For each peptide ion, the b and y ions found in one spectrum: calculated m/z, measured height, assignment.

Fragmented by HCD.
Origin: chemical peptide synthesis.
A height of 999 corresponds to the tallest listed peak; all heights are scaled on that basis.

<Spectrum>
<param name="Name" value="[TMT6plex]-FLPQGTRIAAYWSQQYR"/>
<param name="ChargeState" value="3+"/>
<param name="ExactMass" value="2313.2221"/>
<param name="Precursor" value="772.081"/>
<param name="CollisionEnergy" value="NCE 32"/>
<mz>175.119 377.239 490.323 912.961</mz>
<intensity>999 999 999 999</intensity>
<ann>"y1" "b1" "b2" "y15++"</ann>
</Spectrum>

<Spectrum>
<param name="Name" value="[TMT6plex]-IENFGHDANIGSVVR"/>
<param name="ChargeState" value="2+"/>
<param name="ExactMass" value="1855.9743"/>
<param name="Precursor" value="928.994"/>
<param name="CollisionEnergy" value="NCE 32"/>
<mz>175.119 274.187 343.254 373.256 460.288 472.297 517.309 521.761 557.280 586.340 614.301 630.393 670.843 699.354 733.408 742.870 744.436 757.871 790.430 792.404 815.473 841.939 927.489 930.500 1042.516 1067.559 1113.553 1124.581 1227.596 1271.649 1385.692 1514.735 1682.870</mz>
<intensity>370 70 370 40 30 410 120 90 40 260 210 60 140 140 200 90 60 110 170 50 999 90 110 180 480 110 60 250 60 40 130 90 40</intensity>
<ann>"y1" "y2" "b1" "y3" "y4" "b2" "y5" "b7++" "b8++" "b3" "b9++" "y6" "b10++" "b11++" "b4" "b12++" "y7" "y14++" "b5" "b13++" "y8" "b14++" "b6" "y9" "b7" "y10" "b8" "y11" "b9" "y12" "y13" "y14" "b14"</ann>
</Spectrum>

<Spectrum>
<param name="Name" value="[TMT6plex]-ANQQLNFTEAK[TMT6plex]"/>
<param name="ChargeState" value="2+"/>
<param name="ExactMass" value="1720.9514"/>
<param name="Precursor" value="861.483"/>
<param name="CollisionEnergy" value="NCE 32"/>
<mz>301.207 376.276 415.250 447.313 543.309 576.355 654.361 671.367 677.403 784.451 824.472 898.494 938.514 1045.563 1051.599 1146.610 1179.657 1275.653 1307.716 1346.690 1421.759</mz>
<intensity>530 772 454 999 545 394 30 939 590 726 530 560 863 363 605 212 318 469 151 288 303</intensity>
<ann>"b1" "y1" "b2" "y2" "b3" "y3" "y9++" "b4" "y4" "b5" "y5" "b6" "y6" "b7" "y7" "b8" "y8" "b9" "y9" "b10" "y10"</ann>
</Spectrum>

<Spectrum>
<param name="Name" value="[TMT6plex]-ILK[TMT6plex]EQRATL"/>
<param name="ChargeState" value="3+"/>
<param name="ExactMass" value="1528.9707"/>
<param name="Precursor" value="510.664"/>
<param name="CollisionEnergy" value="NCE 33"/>
<mz>132.102 233.150 343.254 407.302 456.338 471.823 535.852 537.827 588.346 594.369 717.389</mz>
<intensity>80 110 120 160 50 999 150 80 380 250 30</intensity>
<ann>"y1" "y2" "b1" "b3++" "b2" "b4++" "b5++" "y7++" "y5" "y8++" "y6"</ann>
</Spectrum>

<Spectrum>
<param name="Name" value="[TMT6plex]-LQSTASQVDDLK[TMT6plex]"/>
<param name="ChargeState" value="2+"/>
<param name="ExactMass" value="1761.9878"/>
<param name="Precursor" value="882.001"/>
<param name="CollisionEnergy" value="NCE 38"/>
<mz>343.254 376.276 471.313 489.360 558.345 604.387 659.393 719.414 730.430 817.462 818.482 945.520 946.541 1033.573 1044.589 1104.610 1159.616 1205.657 1274.643 1292.690 1387.727 1420.748</mz>
<intensity>603 520 458 999 239 437 260 239 270 187 208 229 114 156 125 114 198 73 364 114 62 83</intensity>
<ann>"b1" "y1" "b2" "y2" "b3" "y3" "b4" "y4" "b5" "b6" "y5" "b7" "y6" "y7" "b8" "y8" "b9" "y9" "b10" "y10" "b11" "y11"</ann>
</Spectrum>

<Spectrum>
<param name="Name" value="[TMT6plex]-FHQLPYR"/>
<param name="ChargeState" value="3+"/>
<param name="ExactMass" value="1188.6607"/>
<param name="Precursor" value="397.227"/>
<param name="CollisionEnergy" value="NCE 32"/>
<mz>175.119 218.121 257.652 321.682 338.182 377.239 407.222 435.235 514.298 548.319 642.356 676.378 755.440</mz>
<intensity>350 120 160 470 100 430 20 999 749 260 140 120 10</intensity>
<ann>"y1" "y3++" "b2++" "b3++" "y2" "b1" "y6++" "y3" "b2" "y4" "b3" "y5" "b4"</ann>
</Spectrum>

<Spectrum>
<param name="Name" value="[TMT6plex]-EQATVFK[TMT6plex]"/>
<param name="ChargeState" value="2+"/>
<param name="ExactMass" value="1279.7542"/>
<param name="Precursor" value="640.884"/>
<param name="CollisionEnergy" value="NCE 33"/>
<mz>359.213 376.276 487.271 523.344 558.308 622.413 659.356 723.460 758.425 794.497 905.493 922.556</mz>
<intensity>999 679 609 889 519 430 589 569 569 460 260 410</intensity>
<ann>"b1" "y1" "b2" "y2" "b3" "y3" "b4" "y4" "b5" "y5" "b6" "y6"</ann>
</Spectrum>

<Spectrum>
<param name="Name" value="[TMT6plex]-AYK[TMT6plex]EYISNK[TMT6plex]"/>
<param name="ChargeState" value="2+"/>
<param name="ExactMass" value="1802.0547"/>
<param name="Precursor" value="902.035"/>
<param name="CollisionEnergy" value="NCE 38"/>
<mz>301.207 376.276 464.271 490.319 557.321 577.351 613.863 670.403 690.435 751.935 821.529 853.498 950.571 982.541 1113.635 1226.719 1427.793</mz>
<intensity>340 999 170 260 100 589 100 100 250 310 310 400 480 180 400 250 150</intensity>
<ann>"b1" "y1" "b2" "y2" "b5++" "y3" "b6++" "y7++" "y4" "y8++" "b3" "y5" "b4" "y6" "b5" "b6" "b8"</ann>
</Spectrum>

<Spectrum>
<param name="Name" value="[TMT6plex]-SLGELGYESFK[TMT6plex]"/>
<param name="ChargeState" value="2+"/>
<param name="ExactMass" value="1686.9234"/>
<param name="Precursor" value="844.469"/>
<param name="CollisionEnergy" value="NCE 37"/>
<mz>317.202 376.276 430.286 487.308 523.344 610.376 616.350 729.434 739.419 786.456 902.482 949.519 959.504 1072.588 1078.562 1165.594 1201.630 1258.652 1312.662 1371.736</mz>
<intensity>739 839 340 330 280 579 999 360 280 450 150 230 420 240 270 130 50 180 50 90</intensity>
<ann>"b1" "y1" "b2" "b3" "y2" "y3" "b4" "b5" "y4" "b6" "y5" "b7" "y6" "y7" "b8" "b9" "y8" "y9" "b10" "y10"</ann>
</Spectrum>

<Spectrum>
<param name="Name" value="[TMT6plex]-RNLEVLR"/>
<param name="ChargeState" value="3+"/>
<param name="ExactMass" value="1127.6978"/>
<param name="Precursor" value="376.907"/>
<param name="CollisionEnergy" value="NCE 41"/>
<mz>175.119 193.639 194.139 250.661 288.203 307.203 371.724 372.224 386.271 387.271 421.258 500.314 516.314 613.398 629.398 742.441 743.441</mz>
<intensity>999 220 40 190 330 110 609 190 70 440 30 30 270 10 80 140 140</intensity>
<ann>"y1" "b1++" "y3++" "b2++" "y2" "b3++" "b4++" "y6++" "b1" "y3" "b5++" "b2" "y4" "b3" "y5" "b4" "y6"</ann>
</Spectrum>

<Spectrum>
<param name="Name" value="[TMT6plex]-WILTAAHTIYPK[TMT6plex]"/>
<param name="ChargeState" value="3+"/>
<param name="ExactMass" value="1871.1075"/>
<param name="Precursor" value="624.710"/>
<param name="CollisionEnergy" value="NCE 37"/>
<mz>237.168 318.700 376.276 416.250 473.328 511.803 529.334 562.327 636.392 642.418 743.465 749.476 814.502 850.524 885.540 987.582</mz>
<intensity>30 20 460 70 999 180 90 250 400 90 150 140 300 160 519 30</intensity>
<ann>"y2++" "y3++" "y1" "b1" "y2" "b7++" "b2" "b8++" "y3" "b3" "b4" "y4" "b5" "y5" "b6" "y6"</ann>
</Spectrum>

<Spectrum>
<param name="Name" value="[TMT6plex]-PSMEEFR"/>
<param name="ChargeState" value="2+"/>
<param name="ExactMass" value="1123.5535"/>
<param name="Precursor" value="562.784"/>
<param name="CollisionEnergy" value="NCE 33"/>
<mz>175.119 322.187 414.255 451.230 545.295 580.273 674.338 711.313 798.345 803.381 950.449</mz>
<intensity>270 999 50 130 100 20 270 20 50 719 120</intensity>
<ann>"y1" "y2" "b2" "y3" "b3" "y4" "b4" "y5" "y6" "b5" "b6"</ann>
</Spectrum>